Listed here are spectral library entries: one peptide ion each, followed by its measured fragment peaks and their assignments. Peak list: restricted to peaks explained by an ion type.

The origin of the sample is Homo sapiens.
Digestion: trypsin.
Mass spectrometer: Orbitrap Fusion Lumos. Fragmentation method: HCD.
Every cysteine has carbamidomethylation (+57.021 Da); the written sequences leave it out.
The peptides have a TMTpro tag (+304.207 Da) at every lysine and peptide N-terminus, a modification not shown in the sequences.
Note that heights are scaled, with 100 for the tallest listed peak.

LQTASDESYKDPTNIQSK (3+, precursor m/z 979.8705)
<peaks>
[305.214, 18] <cleaved tag>
[390.303, 9] <a1>
[418.298, 24] <b1>
[451.320, 23] <y1>
[538.352, 30] <y2>
[546.357, 17] <b2>
[647.404, 10] <b3>
[649.384, 6] <y3-NH3>
[666.410, 28] <y3>
[711.400, 4] <YKD internal>
[718.441, 11] <b4>
[779.494, 13] <y4>
[805.473, 6] <b5>
[819.985, 7] <y9++>
[866.472, 17] <b10++>
[893.536, 9] <y5>
[914.983, 5] <b11-H2O++>
[920.499, 18] <b6>
[923.987, 100] <b11++>
[936.522, 4] <y11-NH3++>
[945.035, 6] <y11++>
[973.866, 10] <prec-H2O+++>
[974.197, 20] <prec-NH3+++>
[994.584, 3] <y6>
[1009.554, 14] <y12++>
[1023.039, 5] <b13++>
[1049.543, 11] <b7>
[1067.070, 4] <y13++>
[1073.626, 3] <y7-H2O>
[1074.613, 4] <y7-NH3>
[1080.058, 21] <b14++>
[1091.637, 89] <y7>
[1110.584, 5] <y14++>
[1146.102, 7] <y15++>
[1196.625, 7] <y16++>
[1200.627, 7] <b16++>
[1206.661, 14] <y8>
[1244.147, 5] <b17++>
[1252.146, 5] <y17-NH3++>
[1260.656, 5] <y17++>
[1299.635, 6] <b9>
[1846.964, 9] <b11>
</peaks>
ID confidence: high

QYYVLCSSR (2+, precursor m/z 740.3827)
<peaks>
[136.075, 14] <Y immonium>
[158.092, 13] <y1-NH3>
[175.118, 42] <y1>
[245.124, 12] <y2-NH3>
[305.213, 26] <cleaved tag>
[332.155, 15] <y3-NH3>
[349.182, 19] <y3>
[405.277, 20] <a1>
[433.272, 64] <b1>
[492.186, 21] <y4-NH3>
[509.213, 15] <y4>
[568.340, 16] <a2>
[596.335, 40] <b2>
[605.270, 12] <y5-NH3>
[622.296, 29] <y5>
[721.364, 20] <y6>
[731.376, 22] <prec-H2O++>
[731.869, 25] <prec-NH3++>
[759.398, 72] <b3>
[858.466, 100] <b4>
[884.427, 45] <y7>
[971.550, 52] <b5>
[1047.490, 96] <y8>
[1131.579, 13] <b6>
</peaks>
ID confidence: high

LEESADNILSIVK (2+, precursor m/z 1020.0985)
<peaks>
[305.214, 46] <cleaved tag>
[390.303, 10] <a1>
[418.298, 24] <b1>
[451.319, 100] <y1>
[547.340, 10] <b2>
[550.388, 23] <y2>
[663.473, 13] <y3>
[676.383, 15] <b3>
[750.505, 11] <y4>
[949.476, 21] <b6>
[1063.516, 17] <b7>
[1176.608, 15] <b8>
[1177.604, 17] <b8 isotope>
</peaks>
ID confidence: high

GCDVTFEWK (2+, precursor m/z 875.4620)
<peaks>
[305.214, 28] <cleaved tag>
[362.235, 13] <b1>
[451.319, 100] <y1>
[637.292, 77] <b3>
[637.398, 60] <y2>
[708.366, 7] <a4>
[736.360, 33] <b4>
[766.439, 31] <y3>
[837.407, 31] <b5>
[866.452, 26] <prec-H2O++>
[913.507, 29] <y4>
[956.480, 9] <a6>
[966.463, 10] <b6-H2O>
[984.475, 29] <b6>
[1014.553, 38] <y5>
[1085.524, 11] <a7>
[1113.516, 77] <b7>
[1113.622, 23] <y6>
[1228.648, 8] <y7>
[1271.598, 9] <a8>
[1299.594, 25] <b8>
[1388.674, 7] <y8>
</peaks>
ID confidence: high

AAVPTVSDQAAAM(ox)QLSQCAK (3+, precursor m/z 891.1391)
<peaks>
[219.079, 3] <AM(ox) internal>
[276.100, 9] <M(ox)Q internal>
[305.213, 6] <cleaved tag>
[331.124, 6] <SDQ internal>
[347.137, 8] <AM(ox)Q internal>
[376.250, 9] <b1>
[389.184, 5] <M(ox)QL internal>
[447.288, 20] <b2>
[451.319, 40] <y1>
[500.234, 3] <PTVSD internal>
[518.361, 5] <a3>
[522.356, 29] <y2>
[546.356, 100] <b3>
[628.292, 9] <PTVSDQ internal>
[682.386, 38] <y3>
[726.446, 8] <b5-H2O>
[744.456, 17] <b5>
[793.419, 8] <y4-NH3>
[810.445, 16] <y4>
[825.514, 6] <b6-H2O>
[843.524, 26] <b6>
[879.463, 4] <y5-H2O>
[880.454, 3] <y5-NH3>
[897.477, 62] <y5>
[930.556, 7] <b7>
[1010.561, 23] <y6>
[1045.583, 14] <b8>
[1121.596, 5] <y7-NH3>
[1138.619, 9] <y7>
[1173.642, 9] <b9>
[1221.655, 6] <y8-CH4SO>
[1244.679, 14] <b10>
[1285.655, 5] <y8>
[1292.693, 5] <y9-CH4SO>
[1315.715, 15] <b11>
[1356.689, 5] <y9>
[1363.729, 4] <y10-CH4SO>
[1386.753, 9] <b12>
[1626.819, 5] <y12>
</peaks>
ID confidence: high